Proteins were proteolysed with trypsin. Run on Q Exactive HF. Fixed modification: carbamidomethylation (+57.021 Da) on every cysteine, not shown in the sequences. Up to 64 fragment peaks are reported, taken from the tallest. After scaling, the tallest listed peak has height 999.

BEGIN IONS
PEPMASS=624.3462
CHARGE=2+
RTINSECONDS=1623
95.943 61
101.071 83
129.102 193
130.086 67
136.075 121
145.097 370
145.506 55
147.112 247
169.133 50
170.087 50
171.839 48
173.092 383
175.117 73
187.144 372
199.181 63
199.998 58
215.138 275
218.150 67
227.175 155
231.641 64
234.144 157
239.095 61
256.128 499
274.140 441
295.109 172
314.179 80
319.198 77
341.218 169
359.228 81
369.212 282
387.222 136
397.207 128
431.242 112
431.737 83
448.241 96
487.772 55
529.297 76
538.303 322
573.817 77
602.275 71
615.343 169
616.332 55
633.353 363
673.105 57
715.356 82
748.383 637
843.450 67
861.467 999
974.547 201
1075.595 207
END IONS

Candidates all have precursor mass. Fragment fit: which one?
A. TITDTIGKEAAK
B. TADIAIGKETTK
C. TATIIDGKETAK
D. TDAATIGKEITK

C, peptide TATIIDGKETAK.

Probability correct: 0.99
Ion assignments:
  129.102 y1-H2O+
  130.086 y1-NH3+
  145.097 a2+
  147.112 y1+
  173.092 b2+
  187.144 int TI-CO
  199.181 int II-CO
  215.138 int TI
  218.150 y2+
  227.175 int II
  256.128 b3-H2O+
  274.140 b3+
  319.198 y3+
  359.228 a4+
  369.212 b4-H2O+
  387.222 b4+
  431.242 y8++
  448.241 y4+
  487.772 y9++
  529.297 y10-H2O++
  538.303 y10++
  573.817 y11++
  615.343 b6+
  616.332 y6-NH3+
  633.353 y6+
  748.383 y7+
  843.450 y8-H2O+
  861.467 y8+
  974.547 y9+
  1075.595 y10+